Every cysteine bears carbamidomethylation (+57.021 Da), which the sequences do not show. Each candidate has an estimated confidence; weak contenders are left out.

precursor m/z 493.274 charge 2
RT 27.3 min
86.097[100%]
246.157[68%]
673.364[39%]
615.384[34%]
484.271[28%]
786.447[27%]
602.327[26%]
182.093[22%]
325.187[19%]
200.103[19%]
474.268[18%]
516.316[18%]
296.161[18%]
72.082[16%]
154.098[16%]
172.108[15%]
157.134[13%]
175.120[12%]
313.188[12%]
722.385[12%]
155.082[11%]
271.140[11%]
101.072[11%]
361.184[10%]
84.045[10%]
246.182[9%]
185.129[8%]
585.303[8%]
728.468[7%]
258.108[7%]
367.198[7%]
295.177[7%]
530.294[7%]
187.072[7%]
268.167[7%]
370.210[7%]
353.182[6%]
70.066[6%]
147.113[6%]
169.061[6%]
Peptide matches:
* QALAQLDAR 0.90
* QALAGAIDAR 0.05
More than one peptide fits the precursor and some of the fragments.
PTMs: none
Backbone bonds with an ion: 7 of 8
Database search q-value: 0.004
Marked peaks (first sequence): 86.097 Imm-L/I, 246.157 y2, 673.364 y6, 484.271 p-H2O(2+), 786.447 y7, 602.327 y5, 182.093 b2-H2O, 200.103 b2, 474.268 y4, 296.161 b3-NH3, 172.108 a2, 157.134 int AL-CO, 175.120 y1, 313.188 b3, 722.385 b7-H2O, 101.072 a1, 361.184 y3, 84.045 Imm-Q-NH3, 185.129 int AL, 585.303 y5-NH3, 367.198 b4-NH3, 295.177 b3-H2O, 187.072 int DA

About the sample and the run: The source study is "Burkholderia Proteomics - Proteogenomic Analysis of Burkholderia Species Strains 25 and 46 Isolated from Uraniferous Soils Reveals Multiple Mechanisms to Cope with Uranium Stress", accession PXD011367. The sample derives from Burkholderia sp. H5.7(2011). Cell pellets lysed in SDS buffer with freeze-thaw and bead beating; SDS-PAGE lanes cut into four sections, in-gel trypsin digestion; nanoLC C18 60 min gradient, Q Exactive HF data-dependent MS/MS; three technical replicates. The sample: strain: SRS-46; genome: SAMN08567954; material: cells; treatment: untreated (no uranium); dose: 0 µM uranium; time: 1 day; medium: 4 M medium with 0.04% yeast extract. The digesting enzyme was trypsin.